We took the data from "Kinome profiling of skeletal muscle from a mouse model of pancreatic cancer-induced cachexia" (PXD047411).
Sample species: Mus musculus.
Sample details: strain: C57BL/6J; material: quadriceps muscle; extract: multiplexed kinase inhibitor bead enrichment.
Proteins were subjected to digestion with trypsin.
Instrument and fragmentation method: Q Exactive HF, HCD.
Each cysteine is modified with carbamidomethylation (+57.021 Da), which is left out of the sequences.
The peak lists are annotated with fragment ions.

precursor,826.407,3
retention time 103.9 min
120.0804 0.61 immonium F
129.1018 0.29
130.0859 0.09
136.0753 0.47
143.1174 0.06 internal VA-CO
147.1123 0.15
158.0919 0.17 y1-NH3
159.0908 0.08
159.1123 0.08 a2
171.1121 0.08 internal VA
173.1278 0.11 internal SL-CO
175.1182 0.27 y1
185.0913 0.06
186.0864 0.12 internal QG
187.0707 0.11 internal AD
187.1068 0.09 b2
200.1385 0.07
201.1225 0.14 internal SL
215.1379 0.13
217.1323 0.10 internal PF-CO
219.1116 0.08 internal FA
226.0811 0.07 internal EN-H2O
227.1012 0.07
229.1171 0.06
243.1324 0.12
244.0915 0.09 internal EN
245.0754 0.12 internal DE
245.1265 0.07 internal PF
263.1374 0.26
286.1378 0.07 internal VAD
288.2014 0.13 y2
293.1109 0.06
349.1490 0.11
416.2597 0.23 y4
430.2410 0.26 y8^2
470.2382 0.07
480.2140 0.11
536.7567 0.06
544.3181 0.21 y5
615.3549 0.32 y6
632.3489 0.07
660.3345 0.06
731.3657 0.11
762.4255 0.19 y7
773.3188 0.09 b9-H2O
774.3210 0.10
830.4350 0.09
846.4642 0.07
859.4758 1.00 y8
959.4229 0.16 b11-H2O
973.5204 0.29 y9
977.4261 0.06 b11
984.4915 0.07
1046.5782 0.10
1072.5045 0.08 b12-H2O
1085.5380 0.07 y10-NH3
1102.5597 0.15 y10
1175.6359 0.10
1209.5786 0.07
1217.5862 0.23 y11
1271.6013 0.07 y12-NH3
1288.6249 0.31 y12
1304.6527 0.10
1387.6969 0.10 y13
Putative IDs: {"VSNGAGSMSVSLVADENPFAQGALR": 0.99}
Mods: none | Monoisotopic mass: 2476.2016 Da | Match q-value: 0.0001 | From protein: Gelsolin (Gsn, P13020) | Taxon: Mus musculus | Observed mass: 2476.199 Da | Stretches of unproven order: V1-S2, N3-S11, G22-A23